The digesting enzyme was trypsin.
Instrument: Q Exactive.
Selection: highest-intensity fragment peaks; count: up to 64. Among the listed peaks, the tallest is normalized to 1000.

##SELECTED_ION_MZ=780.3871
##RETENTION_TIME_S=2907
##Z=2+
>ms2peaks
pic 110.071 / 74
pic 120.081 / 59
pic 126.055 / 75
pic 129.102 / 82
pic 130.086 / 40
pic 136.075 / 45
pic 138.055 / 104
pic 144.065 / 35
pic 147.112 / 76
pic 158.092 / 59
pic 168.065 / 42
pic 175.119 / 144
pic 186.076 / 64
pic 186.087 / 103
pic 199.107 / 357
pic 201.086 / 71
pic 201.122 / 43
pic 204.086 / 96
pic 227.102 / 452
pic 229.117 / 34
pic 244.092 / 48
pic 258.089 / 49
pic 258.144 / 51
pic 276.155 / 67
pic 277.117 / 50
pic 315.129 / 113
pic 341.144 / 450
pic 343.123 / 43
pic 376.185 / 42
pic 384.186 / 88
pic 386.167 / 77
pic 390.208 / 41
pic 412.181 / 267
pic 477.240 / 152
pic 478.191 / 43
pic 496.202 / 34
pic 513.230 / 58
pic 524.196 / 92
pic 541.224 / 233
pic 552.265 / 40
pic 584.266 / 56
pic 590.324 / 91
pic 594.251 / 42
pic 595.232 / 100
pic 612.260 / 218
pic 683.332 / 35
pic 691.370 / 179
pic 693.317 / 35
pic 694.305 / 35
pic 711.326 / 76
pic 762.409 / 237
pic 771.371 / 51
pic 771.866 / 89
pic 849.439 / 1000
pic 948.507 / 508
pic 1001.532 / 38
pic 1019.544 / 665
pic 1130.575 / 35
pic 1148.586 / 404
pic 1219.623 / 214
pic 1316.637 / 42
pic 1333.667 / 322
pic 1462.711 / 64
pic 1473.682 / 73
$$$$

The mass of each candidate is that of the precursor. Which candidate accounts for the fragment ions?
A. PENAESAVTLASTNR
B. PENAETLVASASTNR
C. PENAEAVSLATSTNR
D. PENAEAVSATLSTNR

Final answer: D, PENAEAVSATLSTNR.

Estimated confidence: 99%
Matched peaks:
- y8, 849.439
- y10, 1019.544
- y9, 948.507
- b2, 227.102
- b3, 341.144
- y11, 1148.586
- a2, 199.107
- y13, 1333.667
- b4, 412.181
- y7, 762.409
- b5, 541.224
- b6, 612.260
- y12, 1219.623
- y6, 691.370
- y4, 477.240
- y1, 175.119
- int(ENA), 315.129
- int(NA), 186.087
- b6-NH3, 595.232
- b5-NH3, 524.196
- y5, 590.324
- precursor-NH3 2+, 771.866
- a4, 384.186
- int(NAEA), 386.167
- b7, 711.326
- int(AE), 201.086
- y14, 1462.711
- y1-NH3, 158.092
- a5, 513.230
- a6, 584.266
- int(AVS), 258.144
- int(EN), 244.092
- int(LS), 201.122
- b6-H2O, 594.251
- y13-NH3, 1316.637
- y3, 390.208
- y10-H2O, 1001.532
- b7-H2O, 693.317
- y11-H2O, 1130.575
- a7, 683.332
- b7-NH3, 694.305